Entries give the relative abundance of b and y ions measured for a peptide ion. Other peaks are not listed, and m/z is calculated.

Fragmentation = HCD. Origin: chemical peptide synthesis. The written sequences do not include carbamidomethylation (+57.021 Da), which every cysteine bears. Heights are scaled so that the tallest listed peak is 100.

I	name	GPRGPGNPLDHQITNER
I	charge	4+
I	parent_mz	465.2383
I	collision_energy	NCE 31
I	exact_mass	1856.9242
155.08 ... 5% "b2"
175.12 ... 11% "y1"
184.61 ... 1% "b4(2+)"
233.13 ... 4% "b5(2+)"
260.13 ... 2% "y4(2+)"
261.64 ... 2% "b6(2+)"
304.16 ... 3% "y2"
311.18 ... 4% "b3"
316.67 ... 1% "y5(2+)"
318.66 ... 7% "b7(2+)"
367.19 ... 5% "b8(2+)"
368.20 ... 12% "b4"
380.70 ... 1% "y6(2+)"
408.21 ... 26% "y10(3+)"
409.54 ... 1% "b12(3+)"
418.20 ... 11% "y3"
447.23 ... 1% "b13(3+)"
449.23 ... 19% "y7(2+)"
465.26 ... 36% "b5"
481.25 ... 2% "b10(2+)"
506.74 ... 26% "y8(2+)"
519.25 ... 40% "y4"
522.28 ... 37% "b6"
549.78 ... 2% "b11(2+)"
563.29 ... 22% "y9(2+)"
568.62 ... 2% "y15(3+)"
600.97 ... 1% "y16(3+)"
611.81 ... 100% "y10(2+)"
613.80 ... 3% "b12(2+)"
632.34 ... 30% "y5"
636.32 ... 41% "b7"
668.83 ... 2% "y11(2+)"
697.34 ... 1% "y12(2+)"
760.39 ... 20% "y6"
852.43 ... 1% "y15(2+)"
897.45 ... 7% "y7"
961.48 ... 2% "b10"
1012.48 ... 8% "y8"
1125.56 ... 1% "y9"

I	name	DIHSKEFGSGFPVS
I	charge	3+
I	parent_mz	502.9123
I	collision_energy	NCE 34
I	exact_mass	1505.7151
106.05 ... 100% "y1"
205.12 ... 5% "y2"
229.12 ... 15% "b2"
302.17 ... 6% "y3"
366.18 ... 23% "b3"
429.21 ... 2% "b7(2+)"
453.21 ... 5% "b4"
457.72 ... 3% "b8(2+)"
501.24 ... 4% "b9(2+)"
529.75 ... 21% "b10(2+)"
603.28 ... 59% "b11(2+)"
651.81 ... 4% "b12(2+)"
710.35 ... 5% "b6"
857.42 ... 4% "b7"
914.44 ... 4% "b8"
1058.49 ... 8% "b10"
1205.56 ... 5% "b11"

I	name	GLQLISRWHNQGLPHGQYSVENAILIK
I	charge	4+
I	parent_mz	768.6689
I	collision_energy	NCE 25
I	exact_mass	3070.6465
147.11 ... 45% "y1"
171.11 ... 33% "b2"
260.20 ... 33% "y2"
299.17 ... 71% "b3"
373.28 ... 26% "y3"
412.26 ... 33% "b4"
525.34 ... 9% "b5"
546.31 ... 36% "b9(2+)"
579.98 ... 15% "b15(3+)"
580.32 ... 15% "y16(3+)"
598.99 ... 7% "b16(3+)"
603.33 ... 31% "b10(2+)"
641.67 ... 82% "b17(3+)"
667.36 ... 20% "b11(2+)"
667.87 ... 24% "y12(2+)"
671.45 ... 11% "y6"
695.87 ... 14% "b12(2+)"
696.03 ... 50% "b18(3+)"
706.71 ... 12% "y19(3+)"
725.04 ... 13% "b19(3+)"
736.40 ... 100% "y13(2+)"
752.41 ... 63% "b13(2+)"
784.93 ... 26% "y14(2+)"
801.08 ... 20% "b21(3+)"
820.77 ... 9% "y21(3+)"
839.09 ... 49% "b22(3+)"
849.78 ... 79% "y22(3+)"
862.77 ... 94% "b23(3+)"
869.47 ... 43% "b15(2+)"
869.98 ... 41% "y16(2+)"
887.47 ... 72% "y23(3+)"
897.98 ... 9% "b16(2+)"
899.56 ... 10% "y8"
900.46 ... 13% "b24(3+)"
925.17 ... 80% "y24(3+)"
938.16 ... 10% "b25(3+)"
954.55 ... 9% "b8"
967.85 ... 45% "y25(3+)"
986.59 ... 42% "y9"
991.03 ... 29% "y18(2+)"
1149.65 ... 36% "y10"
1205.65 ... 7% "b10"
1293.65 ... 15% "b23(2+)"
1334.73 ... 20% "y12"
1568.84 ... 6% "y14"

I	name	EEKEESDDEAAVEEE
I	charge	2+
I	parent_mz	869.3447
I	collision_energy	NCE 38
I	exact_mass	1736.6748
148.06 ... 53% "y1"
259.09 ... 100% "b2"
277.10 ... 10% "y2"
387.19 ... 8% "b3"
406.15 ... 3% "y3"
516.23 ... 12% "b4"
546.20 ... 7% "b9(2+)"
581.72 ... 3% "b10(2+)"
645.27 ... 7% "b5"
732.30 ... 2% "b6"
847.33 ... 5% "b7"
962.36 ... 11% "b8"
1091.40 ... 8% "b9"
1162.44 ... 6% "b10"
1233.48 ... 6% "b11"

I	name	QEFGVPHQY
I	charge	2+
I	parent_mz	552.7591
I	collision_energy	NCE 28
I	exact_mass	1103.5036
182.08 ... 1% "y1"
258.11 ... 10% "b2"
272.63 ... 1% "y4(2+)"
310.14 ... 8% "y2"
322.16 ... 1% "y5(2+)"
398.19 ... 1% "b7(2+)"
405.18 ... 3% "b3"
424.21 ... 5% "y7(2+)"
447.20 ... 7% "y3"
462.22 ... 3% "b8(2+)"
544.25 ... 100% "y4"
561.27 ... 1% "b5"
643.32 ... 4% "y5"
658.32 ... 1% "b6"
700.34 ... 16% "y6"
795.38 ... 1% "b7"
847.41 ... 19% "y7"
923.44 ... 1% "b8"
976.45 ... 2% "y8"